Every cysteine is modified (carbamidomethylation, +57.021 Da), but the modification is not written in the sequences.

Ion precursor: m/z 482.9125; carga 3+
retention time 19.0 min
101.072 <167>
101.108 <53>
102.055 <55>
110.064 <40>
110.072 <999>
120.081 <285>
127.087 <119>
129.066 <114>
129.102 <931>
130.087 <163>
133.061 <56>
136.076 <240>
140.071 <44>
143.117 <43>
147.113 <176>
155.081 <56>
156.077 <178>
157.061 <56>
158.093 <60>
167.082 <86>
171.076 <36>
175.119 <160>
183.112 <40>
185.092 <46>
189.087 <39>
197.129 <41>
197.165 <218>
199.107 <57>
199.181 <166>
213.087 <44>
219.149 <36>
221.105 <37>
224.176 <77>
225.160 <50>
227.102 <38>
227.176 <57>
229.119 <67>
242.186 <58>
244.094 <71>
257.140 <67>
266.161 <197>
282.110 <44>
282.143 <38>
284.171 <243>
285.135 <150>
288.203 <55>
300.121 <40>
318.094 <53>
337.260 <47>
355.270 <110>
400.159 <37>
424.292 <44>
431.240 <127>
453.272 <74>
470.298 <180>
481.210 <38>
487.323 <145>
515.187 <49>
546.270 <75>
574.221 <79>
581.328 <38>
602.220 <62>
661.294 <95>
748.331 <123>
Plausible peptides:
1) KLLDQTSDDFHK 0.99
Formula: C63H99N17O22; Explained intensity: 59%; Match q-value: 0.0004
Matched peaks:
110.07 imm(H)
129.10 y1-H2O
120.08 imm(F)
284.17 y2
266.16 y2-H2O
470.30 b4
147.11 y1
101.07 imm(Q)
130.09 y1-NH3
431.24 y3
748.33 y6
355.27 b3
661.29 y5
224.18 b2-H2O
546.27 y4
453.27 b4-NH3
242.19 b2
318.09 internal-SDD
101.11 a1
225.16 b2-NH3
515.19 internal-DDFH
337.26 b3-H2O
581.33 b5-NH3
400.16 internal-DFH

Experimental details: Proteolysis: trypsin. Fragmentation type: HCD.